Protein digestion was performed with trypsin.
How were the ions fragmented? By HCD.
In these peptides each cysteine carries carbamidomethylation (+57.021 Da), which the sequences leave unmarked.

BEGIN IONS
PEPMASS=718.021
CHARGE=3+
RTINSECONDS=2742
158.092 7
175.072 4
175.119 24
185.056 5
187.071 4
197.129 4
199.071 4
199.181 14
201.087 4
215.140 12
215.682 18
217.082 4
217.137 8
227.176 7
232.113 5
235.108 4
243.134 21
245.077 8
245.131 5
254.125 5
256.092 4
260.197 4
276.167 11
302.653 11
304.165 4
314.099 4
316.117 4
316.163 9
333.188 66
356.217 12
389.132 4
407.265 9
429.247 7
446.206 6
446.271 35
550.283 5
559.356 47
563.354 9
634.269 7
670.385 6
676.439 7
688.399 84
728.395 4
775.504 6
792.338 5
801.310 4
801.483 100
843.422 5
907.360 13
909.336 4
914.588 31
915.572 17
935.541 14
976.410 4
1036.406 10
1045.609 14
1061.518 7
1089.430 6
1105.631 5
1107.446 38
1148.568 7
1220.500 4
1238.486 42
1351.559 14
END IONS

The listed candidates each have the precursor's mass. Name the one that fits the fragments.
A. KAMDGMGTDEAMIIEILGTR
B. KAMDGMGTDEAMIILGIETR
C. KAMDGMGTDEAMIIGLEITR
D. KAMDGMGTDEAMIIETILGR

A.

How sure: confident, 99%
Fragment matches: 175.119 is y1; 276.167 is y2; 333.188 is y3; 446.271 is y4; 559.356 is y5; 688.399 is y6; 801.483 is y7; 1045.609 is y9; 446.206 is b4; 634.269 is b6; 792.338 is b8; 907.360 is b9; 1036.406 is b10; 1107.446 is b11; 1238.486 is b12; 1351.559 is b13; 158.092 is y1-NH3; 316.163 is y3-NH3; 429.247 is y4-NH3; 670.385 is y6-H2O; 1089.430 is b11-H2O; 199.071 is TD-H2O internal; 199.181 is II-CO internal; 201.087 is EA internal; 215.140 is IE-CO internal; 217.082 is TD internal; 217.137 is MI-CO internal; 227.176 is II internal; 243.134 is IE internal; 245.077 is DE internal; 245.131 is MI internal; 316.117 is DEA internal; 356.217 is IIE internal
Apparently also in the isolation window: DSEGLCVIGVFLK, charge 2, m/z 718.88; its peaks: 260.197 is y2; 389.132 is b4; 407.265 is y3; 563.354 is y5; 676.439 is y6; 775.504 is y7; 935.541 is y8